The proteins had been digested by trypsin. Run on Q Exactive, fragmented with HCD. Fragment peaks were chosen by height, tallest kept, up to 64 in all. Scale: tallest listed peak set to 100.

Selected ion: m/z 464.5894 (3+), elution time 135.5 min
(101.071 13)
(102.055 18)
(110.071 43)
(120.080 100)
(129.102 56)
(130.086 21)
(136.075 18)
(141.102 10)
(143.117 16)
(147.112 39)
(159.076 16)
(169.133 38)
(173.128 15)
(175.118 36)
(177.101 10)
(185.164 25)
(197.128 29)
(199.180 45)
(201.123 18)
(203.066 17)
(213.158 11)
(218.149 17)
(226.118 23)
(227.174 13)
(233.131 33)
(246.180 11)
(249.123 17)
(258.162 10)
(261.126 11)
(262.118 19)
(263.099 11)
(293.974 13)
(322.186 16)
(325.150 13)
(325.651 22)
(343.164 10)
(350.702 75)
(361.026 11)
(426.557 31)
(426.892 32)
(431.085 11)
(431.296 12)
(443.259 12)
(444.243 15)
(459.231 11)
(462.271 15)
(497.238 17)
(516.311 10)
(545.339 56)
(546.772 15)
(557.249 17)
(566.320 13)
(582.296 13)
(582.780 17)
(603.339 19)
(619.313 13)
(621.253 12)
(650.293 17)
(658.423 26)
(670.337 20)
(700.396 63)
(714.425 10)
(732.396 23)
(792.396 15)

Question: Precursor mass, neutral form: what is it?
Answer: Mass (neutral) 1390.746 Da, computed as (m/z − 1.00728) × 3.

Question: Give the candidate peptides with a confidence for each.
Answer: M[Oxidation]LTGSDLLNK[Carbamidomethyl]VK (confidence 90%)

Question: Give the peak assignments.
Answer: y1+ (147.112), y2+ (246.180), y3+ (431.296), y4+ (545.339), y5+ (658.423), y10++ (566.320), b2+ (261.126), b6+ (621.253), y1-H2O+ (129.102), y1-NH3+ (130.086), b2-CH4SO+ (197.128), b7-CH4SO+ (670.337), a2+ (233.131), p-CH4SO+++ (443.259)

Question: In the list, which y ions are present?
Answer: y1, y2, y3, y4, y5 and y10.

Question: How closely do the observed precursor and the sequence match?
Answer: Calculated m/z: 464.5903; error: -1.9 ppm.

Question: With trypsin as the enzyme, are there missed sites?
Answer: No, none.

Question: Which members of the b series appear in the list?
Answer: b2 and b6.